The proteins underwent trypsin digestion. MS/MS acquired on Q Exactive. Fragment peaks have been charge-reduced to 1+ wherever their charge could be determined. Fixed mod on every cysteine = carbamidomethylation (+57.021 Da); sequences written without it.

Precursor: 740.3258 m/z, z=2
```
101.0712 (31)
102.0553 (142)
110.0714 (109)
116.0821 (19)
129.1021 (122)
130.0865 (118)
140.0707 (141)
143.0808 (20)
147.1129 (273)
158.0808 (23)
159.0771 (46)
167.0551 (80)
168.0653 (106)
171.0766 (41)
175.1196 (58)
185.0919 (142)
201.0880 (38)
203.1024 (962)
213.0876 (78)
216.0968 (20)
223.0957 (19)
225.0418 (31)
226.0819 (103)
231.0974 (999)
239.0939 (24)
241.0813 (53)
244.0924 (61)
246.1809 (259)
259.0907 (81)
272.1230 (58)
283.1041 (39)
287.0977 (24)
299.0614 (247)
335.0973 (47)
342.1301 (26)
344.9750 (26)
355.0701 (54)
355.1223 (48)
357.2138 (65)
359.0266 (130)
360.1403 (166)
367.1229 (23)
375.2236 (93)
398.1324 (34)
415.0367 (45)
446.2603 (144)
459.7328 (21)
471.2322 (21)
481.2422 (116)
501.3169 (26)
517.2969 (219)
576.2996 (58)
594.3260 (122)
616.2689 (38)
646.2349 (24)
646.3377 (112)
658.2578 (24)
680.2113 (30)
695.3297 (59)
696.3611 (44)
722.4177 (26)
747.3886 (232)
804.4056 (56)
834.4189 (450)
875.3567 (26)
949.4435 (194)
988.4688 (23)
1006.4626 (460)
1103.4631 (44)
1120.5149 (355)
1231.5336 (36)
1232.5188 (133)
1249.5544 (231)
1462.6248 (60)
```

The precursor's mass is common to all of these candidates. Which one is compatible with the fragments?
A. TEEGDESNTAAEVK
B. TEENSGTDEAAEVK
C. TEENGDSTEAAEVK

Answer: C, TEENGDSTEAAEVK.

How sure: 99%
Peak labels: 102.0553 = imm. E, 129.1021 = y1-H2O+, 130.0865 = y1-NH3+, 143.0808 = int. AA, 147.1129 = y1+, 201.0880 = int. EA, 203.1024 = a2+, 213.0876 = b2-H2O+, 216.0968 = int. EN-CO, 226.0819 = int. EN-H2O, 231.0974 = b2+, 241.0813 = int. EE-H2O, 244.0924 = int. EN, 246.1809 = y2+, 259.0907 = int. EE, 272.1230 = int. EAA, 287.0977 = int. NGD, 342.1301 = b3-H2O+, 357.2138 = y3-H2O+, 360.1403 = b3+, 375.2236 = y3+, 446.2603 = y4+, 517.2969 = y5+, 616.2689 = y12-H2O++, 646.2349 = b6+, 646.3377 = y6+, 747.3886 = y7+, 834.4189 = y8+, 949.4435 = y9+, 1006.4626 = y10+, 1120.5149 = y11+, 1231.5336 = y12-H2O+, 1232.5188 = y12-NH3+, 1249.5544 = y12+